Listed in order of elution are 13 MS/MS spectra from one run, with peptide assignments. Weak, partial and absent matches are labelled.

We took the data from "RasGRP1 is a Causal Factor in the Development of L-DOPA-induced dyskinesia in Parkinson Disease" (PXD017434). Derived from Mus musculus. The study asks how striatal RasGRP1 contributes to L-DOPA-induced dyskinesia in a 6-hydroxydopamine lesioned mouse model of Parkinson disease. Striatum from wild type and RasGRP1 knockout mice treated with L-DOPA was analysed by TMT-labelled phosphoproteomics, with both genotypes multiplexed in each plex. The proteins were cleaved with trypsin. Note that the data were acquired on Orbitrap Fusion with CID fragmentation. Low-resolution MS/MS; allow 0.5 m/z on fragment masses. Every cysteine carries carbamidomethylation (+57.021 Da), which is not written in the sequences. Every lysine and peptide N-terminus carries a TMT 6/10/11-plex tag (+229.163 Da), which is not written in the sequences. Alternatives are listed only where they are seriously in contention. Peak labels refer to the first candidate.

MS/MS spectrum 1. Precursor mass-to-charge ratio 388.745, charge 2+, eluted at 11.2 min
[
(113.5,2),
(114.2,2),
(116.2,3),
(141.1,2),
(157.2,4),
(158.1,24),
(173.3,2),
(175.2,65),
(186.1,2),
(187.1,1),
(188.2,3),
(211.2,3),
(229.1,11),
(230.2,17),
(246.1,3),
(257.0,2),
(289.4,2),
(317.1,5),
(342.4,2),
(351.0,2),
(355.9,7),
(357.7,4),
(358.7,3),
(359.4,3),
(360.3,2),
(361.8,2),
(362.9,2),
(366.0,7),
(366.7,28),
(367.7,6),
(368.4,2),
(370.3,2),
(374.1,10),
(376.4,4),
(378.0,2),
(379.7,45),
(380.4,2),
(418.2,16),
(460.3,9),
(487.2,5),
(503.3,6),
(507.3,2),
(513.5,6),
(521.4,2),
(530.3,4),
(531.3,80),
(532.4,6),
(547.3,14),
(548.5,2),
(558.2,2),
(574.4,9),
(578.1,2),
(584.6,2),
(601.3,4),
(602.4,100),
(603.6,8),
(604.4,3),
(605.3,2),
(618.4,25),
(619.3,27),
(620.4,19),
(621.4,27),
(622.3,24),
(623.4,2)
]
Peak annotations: nothing assigned
Possible peptides: no reliable match

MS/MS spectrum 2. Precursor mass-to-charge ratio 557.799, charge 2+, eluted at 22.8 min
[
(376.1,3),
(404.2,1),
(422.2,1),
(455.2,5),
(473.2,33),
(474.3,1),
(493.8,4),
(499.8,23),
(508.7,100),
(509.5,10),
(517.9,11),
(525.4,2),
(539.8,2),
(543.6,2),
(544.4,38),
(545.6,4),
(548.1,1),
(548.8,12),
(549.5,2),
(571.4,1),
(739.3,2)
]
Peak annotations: nothing assigned
Possible peptides: none found

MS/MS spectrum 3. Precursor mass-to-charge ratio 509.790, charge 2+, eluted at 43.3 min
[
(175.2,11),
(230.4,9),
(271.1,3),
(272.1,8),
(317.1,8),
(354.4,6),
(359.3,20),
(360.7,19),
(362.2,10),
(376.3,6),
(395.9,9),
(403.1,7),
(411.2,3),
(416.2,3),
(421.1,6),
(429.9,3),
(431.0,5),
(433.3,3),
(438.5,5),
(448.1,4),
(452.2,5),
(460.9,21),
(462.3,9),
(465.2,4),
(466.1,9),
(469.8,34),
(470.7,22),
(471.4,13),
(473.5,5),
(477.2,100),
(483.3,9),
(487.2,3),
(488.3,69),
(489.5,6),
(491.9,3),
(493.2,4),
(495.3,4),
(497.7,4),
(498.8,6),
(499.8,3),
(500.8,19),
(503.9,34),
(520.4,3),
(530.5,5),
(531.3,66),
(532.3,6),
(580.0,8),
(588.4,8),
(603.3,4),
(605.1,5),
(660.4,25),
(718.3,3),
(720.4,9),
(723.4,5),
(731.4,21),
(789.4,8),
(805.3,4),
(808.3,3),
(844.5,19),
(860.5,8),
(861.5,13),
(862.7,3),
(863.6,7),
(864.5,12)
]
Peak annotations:
488.3: y4
531.3: b3
660.4: b4
731.4: b5
359.3: y3
500.8: prec-H2O++
844.5: b6
471.4: y4-NH3
175.2: y1
532.3: b3 M+1
489.5: y4 M+1
603.3: y5
416.2: b2
Possible peptides:
1) SVDEALR (85%)

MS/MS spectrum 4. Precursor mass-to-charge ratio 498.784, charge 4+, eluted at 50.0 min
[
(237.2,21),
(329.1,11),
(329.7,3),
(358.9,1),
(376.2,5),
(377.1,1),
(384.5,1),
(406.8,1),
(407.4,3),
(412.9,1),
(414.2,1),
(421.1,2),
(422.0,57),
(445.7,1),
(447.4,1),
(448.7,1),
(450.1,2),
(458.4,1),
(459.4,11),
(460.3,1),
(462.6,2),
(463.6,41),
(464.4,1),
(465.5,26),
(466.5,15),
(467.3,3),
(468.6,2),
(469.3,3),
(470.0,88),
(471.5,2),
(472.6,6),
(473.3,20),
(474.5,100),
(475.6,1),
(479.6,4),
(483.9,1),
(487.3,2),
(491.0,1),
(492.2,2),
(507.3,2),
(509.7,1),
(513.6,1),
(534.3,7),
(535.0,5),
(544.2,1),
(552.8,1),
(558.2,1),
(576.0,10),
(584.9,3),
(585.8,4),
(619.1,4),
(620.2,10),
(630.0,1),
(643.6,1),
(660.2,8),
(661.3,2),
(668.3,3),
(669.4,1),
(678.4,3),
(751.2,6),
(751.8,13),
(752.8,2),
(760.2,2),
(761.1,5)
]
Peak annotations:
474.5: y6++
620.2: y3
376.2: y1
Possible peptides:
1) FPLHYSANVNIMK (30%)

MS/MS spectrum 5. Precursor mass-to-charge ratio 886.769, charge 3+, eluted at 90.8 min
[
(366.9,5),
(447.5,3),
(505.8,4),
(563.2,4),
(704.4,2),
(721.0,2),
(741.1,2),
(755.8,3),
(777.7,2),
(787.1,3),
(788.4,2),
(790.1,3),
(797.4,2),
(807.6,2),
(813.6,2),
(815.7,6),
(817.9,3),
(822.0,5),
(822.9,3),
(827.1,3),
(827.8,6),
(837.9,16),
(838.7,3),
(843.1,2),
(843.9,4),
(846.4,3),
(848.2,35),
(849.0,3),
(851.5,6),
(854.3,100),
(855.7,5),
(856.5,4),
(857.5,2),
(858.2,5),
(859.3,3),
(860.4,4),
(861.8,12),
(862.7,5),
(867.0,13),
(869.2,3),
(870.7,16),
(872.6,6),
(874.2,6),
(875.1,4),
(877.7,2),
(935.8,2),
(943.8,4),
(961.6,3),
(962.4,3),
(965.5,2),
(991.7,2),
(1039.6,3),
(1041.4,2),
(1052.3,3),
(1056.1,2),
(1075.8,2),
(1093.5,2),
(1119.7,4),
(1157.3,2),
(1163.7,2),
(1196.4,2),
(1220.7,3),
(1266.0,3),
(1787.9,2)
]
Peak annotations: nothing assigned
Possible peptides: unassigned

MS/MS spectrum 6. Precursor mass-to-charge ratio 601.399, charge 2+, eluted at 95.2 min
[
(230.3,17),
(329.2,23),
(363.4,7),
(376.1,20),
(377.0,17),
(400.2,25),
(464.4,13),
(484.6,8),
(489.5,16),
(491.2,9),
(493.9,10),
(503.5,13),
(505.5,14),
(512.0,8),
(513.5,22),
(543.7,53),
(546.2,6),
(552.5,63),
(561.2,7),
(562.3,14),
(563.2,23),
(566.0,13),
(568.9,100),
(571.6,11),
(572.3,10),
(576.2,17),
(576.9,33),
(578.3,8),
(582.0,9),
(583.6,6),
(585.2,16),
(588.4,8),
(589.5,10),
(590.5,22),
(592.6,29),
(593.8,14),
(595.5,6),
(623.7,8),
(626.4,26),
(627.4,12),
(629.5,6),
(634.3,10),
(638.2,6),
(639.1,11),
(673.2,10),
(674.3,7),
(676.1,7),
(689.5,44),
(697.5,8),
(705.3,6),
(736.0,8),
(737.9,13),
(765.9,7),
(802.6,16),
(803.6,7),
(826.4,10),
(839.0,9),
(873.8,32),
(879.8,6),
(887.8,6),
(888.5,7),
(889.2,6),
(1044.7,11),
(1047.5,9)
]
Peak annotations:
689.5: y4
873.8: y6
592.6: prec-H2O++
626.4: b4
400.2: b2
329.2: b1
513.5: b3
376.1: y1
576.2: y3
802.6: y5
505.5: y2
627.4: b4 M+1
826.4: b6
697.5: b5
803.6: y5 M+1
Possible peptides:
1) VAILAEK (90%)

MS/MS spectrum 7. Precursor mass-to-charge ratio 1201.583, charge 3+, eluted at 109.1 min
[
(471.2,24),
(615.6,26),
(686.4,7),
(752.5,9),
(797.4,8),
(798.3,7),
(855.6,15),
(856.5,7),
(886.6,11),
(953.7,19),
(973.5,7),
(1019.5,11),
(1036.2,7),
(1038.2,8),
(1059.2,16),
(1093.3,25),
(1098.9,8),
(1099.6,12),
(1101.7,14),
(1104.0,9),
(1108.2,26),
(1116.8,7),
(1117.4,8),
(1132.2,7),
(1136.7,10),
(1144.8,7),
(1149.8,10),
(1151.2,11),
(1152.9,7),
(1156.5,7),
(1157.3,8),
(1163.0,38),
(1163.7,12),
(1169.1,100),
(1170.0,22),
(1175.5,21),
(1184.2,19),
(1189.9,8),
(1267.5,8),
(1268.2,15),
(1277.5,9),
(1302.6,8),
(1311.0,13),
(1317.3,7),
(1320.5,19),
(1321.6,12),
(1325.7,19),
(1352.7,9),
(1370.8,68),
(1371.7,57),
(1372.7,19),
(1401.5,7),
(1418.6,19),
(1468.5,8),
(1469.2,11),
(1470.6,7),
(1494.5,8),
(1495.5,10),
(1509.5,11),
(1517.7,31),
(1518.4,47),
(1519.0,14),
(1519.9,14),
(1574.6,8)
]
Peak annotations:
1169.1: prec-H3PO4+++
1370.8: y12
1371.7: y12 M+1
1517.7: y28++
1108.2: b19-H2O++
615.6: y4
1093.3: y20++
471.2: b3-H3PO4
1325.7: y24++
1320.5: b11-H3PO4
1418.6: b11
855.6: b7-H3PO4
1101.7: y9
1321.6: b11-H3PO4 M+1
886.6: y7
1469.2: y27++ or y28-H3PO4++
1494.5: b28-H3PO4++ or b27++
1117.4: b19++
1401.5: b11-NH3
1156.5: b20-H2O++
856.5: b7-H3PO4 M+1
1116.8: b20-H3PO4++
Possible peptides:
1) SAT(+79.97)PATDGRAT(+79.97)PATEESTVPATQSSALPAAK (50%)
2) S(+79.97)ATPATDGRAT(+79.97)PATEESTVPATQSSALPAAK (15%)
3) SAT(+79.97)PATDGRATPATEES(+79.97)TVPATQSSALPAAK (10%)
4) SAT(+79.97)PATDGRATPATEEST(+79.97)VPATQSSALPAAK (5%)
Localization is not certain.

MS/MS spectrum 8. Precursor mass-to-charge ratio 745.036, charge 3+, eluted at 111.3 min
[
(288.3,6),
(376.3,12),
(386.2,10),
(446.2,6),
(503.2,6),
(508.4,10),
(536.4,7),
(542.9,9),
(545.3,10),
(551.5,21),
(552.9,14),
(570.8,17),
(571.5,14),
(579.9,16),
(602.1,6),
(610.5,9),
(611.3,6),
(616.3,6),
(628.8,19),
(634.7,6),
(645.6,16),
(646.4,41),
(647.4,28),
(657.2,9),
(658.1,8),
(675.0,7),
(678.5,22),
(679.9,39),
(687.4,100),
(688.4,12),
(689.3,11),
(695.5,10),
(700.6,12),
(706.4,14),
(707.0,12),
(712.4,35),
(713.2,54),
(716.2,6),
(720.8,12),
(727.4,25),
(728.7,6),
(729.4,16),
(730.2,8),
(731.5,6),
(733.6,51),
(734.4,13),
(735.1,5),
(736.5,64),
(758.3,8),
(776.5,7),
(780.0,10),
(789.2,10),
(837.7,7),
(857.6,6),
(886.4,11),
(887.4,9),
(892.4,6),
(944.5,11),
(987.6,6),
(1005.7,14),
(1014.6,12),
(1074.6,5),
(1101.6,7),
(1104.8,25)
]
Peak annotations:
687.4: b5
736.5: b13-H2O++
646.4: y4-H3PO4
679.9: b12-H2O++
712.4: prec-H3PO4+++
727.4: y4-NH3
551.5: b9++
570.8: b10-H2O++
645.6: b11++
579.9: b10++
688.4: b5 M+1
1014.6: b8
376.3: y1
944.5: y6
886.4: b7
545.3: b3
789.2: b14++
780.0: b14-H2O++
610.5: y9++
657.2: y3
758.3: b6
1101.6: b9
616.3: b4
857.6: y5
892.4: y15-H2O++
Possible peptides:
1) SDIAAAQQSGMSLSNS(+79.97)K (70%)
2) SDIAAAQQSGMS(+79.97)LSNSK (15%)
3) SDIAAAQQSGMSLS(+79.97)NSK (15%)
Localization is not certain.

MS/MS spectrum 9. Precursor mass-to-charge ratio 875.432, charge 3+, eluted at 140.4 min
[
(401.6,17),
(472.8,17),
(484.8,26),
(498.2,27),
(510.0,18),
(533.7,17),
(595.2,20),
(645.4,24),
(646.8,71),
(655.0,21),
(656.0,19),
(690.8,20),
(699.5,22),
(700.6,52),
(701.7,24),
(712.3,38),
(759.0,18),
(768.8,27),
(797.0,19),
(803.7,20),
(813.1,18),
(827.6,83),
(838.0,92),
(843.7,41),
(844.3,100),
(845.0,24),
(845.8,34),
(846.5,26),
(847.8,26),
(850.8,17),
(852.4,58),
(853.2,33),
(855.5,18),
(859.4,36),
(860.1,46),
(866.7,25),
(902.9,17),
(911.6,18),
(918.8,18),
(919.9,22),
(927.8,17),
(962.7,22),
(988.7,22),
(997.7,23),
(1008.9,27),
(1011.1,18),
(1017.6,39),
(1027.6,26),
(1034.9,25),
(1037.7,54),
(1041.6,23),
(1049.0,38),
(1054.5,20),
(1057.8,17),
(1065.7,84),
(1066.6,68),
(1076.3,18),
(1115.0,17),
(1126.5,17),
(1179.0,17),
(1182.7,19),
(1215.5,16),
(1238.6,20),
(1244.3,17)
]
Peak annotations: nothing assigned
Possible peptides: no peptide assigned

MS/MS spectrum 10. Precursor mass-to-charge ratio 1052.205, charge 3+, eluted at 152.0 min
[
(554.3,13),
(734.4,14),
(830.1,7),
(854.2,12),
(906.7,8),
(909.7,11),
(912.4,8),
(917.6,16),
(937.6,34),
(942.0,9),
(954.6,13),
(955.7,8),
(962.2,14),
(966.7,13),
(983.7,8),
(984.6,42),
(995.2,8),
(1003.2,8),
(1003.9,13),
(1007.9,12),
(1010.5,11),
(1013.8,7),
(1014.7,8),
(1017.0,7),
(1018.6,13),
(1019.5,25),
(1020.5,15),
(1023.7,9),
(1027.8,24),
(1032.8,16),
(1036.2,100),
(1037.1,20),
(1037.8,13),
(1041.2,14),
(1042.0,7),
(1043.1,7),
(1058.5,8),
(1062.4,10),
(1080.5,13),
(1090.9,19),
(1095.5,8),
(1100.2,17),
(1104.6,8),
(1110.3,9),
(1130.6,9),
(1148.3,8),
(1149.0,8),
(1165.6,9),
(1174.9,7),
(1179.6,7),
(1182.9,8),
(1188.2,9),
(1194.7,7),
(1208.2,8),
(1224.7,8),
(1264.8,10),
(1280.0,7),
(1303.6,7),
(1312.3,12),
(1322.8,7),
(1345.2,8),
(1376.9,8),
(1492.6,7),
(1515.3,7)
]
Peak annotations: nothing assigned
Possible peptides: unassigned

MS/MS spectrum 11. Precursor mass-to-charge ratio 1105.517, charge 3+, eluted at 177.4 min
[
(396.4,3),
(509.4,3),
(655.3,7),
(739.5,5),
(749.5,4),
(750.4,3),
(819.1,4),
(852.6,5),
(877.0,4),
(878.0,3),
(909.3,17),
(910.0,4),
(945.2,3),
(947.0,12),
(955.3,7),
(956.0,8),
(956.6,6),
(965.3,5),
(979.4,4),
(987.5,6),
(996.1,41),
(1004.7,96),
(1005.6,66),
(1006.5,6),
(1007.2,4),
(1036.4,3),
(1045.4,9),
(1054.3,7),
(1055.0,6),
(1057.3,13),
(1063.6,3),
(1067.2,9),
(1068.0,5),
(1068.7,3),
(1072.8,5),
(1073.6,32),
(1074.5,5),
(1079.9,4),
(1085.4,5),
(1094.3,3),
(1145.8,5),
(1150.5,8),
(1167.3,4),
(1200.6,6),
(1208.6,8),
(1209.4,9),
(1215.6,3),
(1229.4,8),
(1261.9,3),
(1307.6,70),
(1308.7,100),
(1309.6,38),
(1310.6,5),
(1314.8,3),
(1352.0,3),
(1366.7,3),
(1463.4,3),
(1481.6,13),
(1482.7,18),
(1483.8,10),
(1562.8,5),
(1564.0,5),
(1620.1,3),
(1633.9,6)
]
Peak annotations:
1004.7: y16++
1307.6: b10
1481.6: y10
947.0: y15-H2O++
1045.4: b8
1229.4: y21-H3PO4++
1208.6: b9
956.0: y15++
955.3: y16-H3PO4++
1562.8: b13
877.0: y13++
Possible peptides:
1) TEATQGLDYVPSAGTIS(+79.97)PTSS(+79.97)LEEDK (40%)
2) TEATQGLDYVPSAGTIS(+79.97)PTS(+79.97)SLEEDK (20%)
3) TEATQGLDYVPSAGTIS(+79.97)PT(+79.97)SSLEEDK (20%)
Localization is not certain.

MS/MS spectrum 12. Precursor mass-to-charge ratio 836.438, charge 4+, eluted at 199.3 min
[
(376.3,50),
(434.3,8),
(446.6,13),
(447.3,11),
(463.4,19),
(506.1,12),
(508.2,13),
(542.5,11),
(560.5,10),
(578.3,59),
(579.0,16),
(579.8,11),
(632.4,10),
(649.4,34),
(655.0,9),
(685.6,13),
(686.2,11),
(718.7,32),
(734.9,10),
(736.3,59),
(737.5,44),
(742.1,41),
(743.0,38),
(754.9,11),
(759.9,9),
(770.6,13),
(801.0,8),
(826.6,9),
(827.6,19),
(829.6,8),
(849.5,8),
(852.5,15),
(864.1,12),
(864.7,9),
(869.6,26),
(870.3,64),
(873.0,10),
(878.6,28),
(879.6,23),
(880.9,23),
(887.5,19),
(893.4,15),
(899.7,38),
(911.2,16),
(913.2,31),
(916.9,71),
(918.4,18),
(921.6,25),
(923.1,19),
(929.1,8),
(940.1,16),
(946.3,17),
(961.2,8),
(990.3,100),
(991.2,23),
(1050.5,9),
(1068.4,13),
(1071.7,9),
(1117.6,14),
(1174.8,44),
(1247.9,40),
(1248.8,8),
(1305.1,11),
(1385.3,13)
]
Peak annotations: nothing assigned
Possible peptides: not identified

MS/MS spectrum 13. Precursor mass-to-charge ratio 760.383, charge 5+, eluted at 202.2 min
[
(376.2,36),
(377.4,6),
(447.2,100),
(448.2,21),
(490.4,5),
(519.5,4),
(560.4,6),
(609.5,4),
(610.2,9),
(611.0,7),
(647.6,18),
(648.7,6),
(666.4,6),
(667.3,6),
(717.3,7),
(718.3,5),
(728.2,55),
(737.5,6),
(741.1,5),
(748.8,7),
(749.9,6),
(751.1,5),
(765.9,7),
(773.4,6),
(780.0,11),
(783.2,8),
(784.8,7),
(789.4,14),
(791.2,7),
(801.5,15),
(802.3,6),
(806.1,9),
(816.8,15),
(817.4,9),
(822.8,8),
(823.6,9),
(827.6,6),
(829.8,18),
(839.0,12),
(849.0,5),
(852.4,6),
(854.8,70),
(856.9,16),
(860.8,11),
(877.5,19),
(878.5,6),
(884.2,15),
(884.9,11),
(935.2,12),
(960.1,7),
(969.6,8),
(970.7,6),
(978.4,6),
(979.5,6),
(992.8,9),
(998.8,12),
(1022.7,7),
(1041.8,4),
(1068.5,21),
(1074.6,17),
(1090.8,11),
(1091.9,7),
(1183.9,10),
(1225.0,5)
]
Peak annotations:
447.2: y2
376.2: y1
448.2: y2 M+1
877.5: b14++
647.6: b11-H3PO4++ or y4
935.2: b15++
1090.8: b18++
610.2: y10++
717.3: y12++
560.4: y3
377.4: y1 M+1
519.5: b8-H3PO4++
1041.8: b18-H3PO4++
Possible peptides:
1) HLSNVSS(+79.97)TGSIDM(+15.99)VDSPQLATLADEVSASLAK (20%)
2) HLSNVS(+79.97)STGSIDM(+15.99)VDSPQLATLADEVSASLAK (20%)
3) HLSNVSSTGS(+79.97)IDM(+15.99)VDSPQLATLADEVSASLAK (15%)
4) HLS(+79.97)NVSSTGSIDM(+15.99)VDSPQLATLADEVSASLAK (10%)
Localization is not certain.